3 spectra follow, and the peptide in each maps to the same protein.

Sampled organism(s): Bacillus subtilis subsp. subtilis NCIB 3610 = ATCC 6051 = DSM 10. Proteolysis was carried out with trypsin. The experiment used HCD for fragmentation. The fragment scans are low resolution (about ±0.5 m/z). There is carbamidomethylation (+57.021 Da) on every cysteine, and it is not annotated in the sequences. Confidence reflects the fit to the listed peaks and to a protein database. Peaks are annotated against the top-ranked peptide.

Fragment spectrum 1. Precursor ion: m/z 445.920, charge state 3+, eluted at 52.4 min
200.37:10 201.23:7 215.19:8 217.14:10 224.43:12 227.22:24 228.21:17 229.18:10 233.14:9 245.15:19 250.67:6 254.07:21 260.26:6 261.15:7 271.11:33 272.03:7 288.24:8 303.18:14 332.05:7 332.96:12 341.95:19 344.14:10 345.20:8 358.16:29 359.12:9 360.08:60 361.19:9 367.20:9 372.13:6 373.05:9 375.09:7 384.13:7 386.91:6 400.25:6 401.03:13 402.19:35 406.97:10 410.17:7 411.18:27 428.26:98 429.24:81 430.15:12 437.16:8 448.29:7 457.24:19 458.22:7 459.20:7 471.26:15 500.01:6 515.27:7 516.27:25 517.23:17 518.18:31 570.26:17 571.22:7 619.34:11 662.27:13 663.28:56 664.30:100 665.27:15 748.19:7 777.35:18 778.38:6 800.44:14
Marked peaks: 360.08 -> y4; 518.18 -> y6; 457.24 -> b4; 570.26 -> b5 or y11^2; 303.18 -> y3; 800.44 -> b7-H2O; 344.14 -> b3; 361.19 -> y4 M+1; 384.13 -> y8^2; 458.22 -> b4 M+1; 250.67 -> y6-H2O^2
Possible identities:
1. VPFIIFTASGGAR (confidence 99%)

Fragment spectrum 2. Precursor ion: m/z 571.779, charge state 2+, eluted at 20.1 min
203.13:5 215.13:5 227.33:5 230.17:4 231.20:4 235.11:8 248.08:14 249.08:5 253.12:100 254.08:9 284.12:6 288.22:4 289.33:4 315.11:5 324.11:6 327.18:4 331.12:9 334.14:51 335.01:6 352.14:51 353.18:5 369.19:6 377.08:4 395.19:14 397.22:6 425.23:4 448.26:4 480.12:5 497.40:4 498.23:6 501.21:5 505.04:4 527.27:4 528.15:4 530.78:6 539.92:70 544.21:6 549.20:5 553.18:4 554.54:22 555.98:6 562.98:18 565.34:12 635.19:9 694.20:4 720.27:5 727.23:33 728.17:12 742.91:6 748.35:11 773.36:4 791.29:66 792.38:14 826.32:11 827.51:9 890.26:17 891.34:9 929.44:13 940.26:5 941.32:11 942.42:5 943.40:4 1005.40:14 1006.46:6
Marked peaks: 253.12 -> b2; 791.29 -> y7; 352.14 -> b3; 334.14 -> b3-H2O; 562.98 -> prec-H2O^2; 1005.40 -> y9; 395.19 -> y3; 792.38 -> y7 M+1; 248.08 -> y2; 565.34 -> y5; 748.35 -> b7; 635.19 -> b6; 235.11 -> b2-H2O; 324.11 -> a3; 1006.46 -> y9 M+1; 353.18 -> b3 M+1; 720.27 -> a7; 230.17 -> y2-H2O; 773.36 -> y7-H2O; 377.08 -> y3-H2O; 694.20 -> y6
Possible identities:
1. HDVPEGIM(ox)TK (confidence 99%)

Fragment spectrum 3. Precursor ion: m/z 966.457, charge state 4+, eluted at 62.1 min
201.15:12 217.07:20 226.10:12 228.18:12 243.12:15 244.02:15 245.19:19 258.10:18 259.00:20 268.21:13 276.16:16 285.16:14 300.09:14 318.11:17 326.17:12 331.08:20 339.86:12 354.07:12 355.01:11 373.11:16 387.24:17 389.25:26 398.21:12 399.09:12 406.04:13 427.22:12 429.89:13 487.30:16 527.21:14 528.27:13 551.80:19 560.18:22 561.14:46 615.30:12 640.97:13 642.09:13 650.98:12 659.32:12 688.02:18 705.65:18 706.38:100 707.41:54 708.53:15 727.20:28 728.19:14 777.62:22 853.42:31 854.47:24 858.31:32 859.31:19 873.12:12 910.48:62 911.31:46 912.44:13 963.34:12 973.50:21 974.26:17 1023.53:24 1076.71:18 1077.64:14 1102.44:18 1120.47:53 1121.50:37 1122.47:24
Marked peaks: 706.38 -> y6; 910.48 -> y8; 707.41 -> y6 M+1; 1120.47 -> y10; 911.31 -> y8 M+1; 1121.50 -> y10 M+1; 858.31 -> b7; 853.42 -> y7; 389.25 -> y3; 1023.53 -> y9; 973.50 -> b8; 859.31 -> b7 M+1; 258.10 -> y2-H2O; 1102.44 -> b9; 487.30 -> b8^2; 276.16 -> y2; 527.21 -> b4; 285.16 -> b2; 429.89 -> b7^2; 659.32 -> b11^2; 427.22 -> y7^2; 398.21 -> b3
Possible identities:
1. QRIESLMDEQSFEEFNQGMLSENPLGFPGYLEK (confidence 98%)

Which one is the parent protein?
Acetyl-coenzyme A carboxylase carboxyl transferase subunit beta (accD, C0SP93).

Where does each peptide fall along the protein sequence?
HDVPEGIMTK (22-31), QRIESLMDEQSFEEFNQGMLSENPLGFPGYLEK (64-96), VPFIIFTASGGAR (156-168).

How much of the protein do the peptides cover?
19% coverage, from 56 of 290 residues.